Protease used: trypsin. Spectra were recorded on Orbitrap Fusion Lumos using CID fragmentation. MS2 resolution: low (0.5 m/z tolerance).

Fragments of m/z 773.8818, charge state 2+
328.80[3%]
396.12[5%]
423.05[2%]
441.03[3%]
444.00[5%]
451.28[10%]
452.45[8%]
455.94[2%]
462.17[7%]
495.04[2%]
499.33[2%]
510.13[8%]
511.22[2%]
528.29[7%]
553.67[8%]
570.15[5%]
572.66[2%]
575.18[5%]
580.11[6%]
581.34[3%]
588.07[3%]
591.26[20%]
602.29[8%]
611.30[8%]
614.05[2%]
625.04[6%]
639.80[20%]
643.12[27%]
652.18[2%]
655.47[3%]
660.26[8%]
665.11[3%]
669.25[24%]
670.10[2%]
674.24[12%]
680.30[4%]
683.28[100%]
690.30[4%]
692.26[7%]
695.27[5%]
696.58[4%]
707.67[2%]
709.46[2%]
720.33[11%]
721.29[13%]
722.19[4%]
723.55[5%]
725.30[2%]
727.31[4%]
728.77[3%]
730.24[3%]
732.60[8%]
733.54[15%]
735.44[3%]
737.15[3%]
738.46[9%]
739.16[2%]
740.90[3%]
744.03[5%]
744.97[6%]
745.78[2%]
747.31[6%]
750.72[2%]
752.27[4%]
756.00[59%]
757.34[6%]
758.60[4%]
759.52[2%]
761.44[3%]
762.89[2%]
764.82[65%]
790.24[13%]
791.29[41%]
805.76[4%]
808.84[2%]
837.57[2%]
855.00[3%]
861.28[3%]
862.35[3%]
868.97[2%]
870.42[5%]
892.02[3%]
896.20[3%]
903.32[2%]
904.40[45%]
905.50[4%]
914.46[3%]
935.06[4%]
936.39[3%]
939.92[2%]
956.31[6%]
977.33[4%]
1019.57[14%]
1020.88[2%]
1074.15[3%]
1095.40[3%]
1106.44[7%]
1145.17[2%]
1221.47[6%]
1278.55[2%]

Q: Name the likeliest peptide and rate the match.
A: (tmtpro)-NTATVLDSDGSY
Probability: 99%

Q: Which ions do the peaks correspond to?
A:
p-H2O++: 764.82
y7: 756.00
b6: 904.40
b5: 791.29
y6: 643.12
b3: 591.26
b7: 1019.57
b4-H2O: 674.24
y5-H2O: 510.13
b4: 692.26
b8: 1106.44
b9: 1221.47
y9: 956.31
b6 iso1: 905.50
y4: 441.03
y5-H2O iso1: 511.22
y4-H2O: 423.05
b10: 1278.55

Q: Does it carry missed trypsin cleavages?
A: Missed sites: 0.

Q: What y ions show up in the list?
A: y4, y6, y7 and y9.

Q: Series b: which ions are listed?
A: b3, b4, b5, b6, b7, b8, b9 and b10.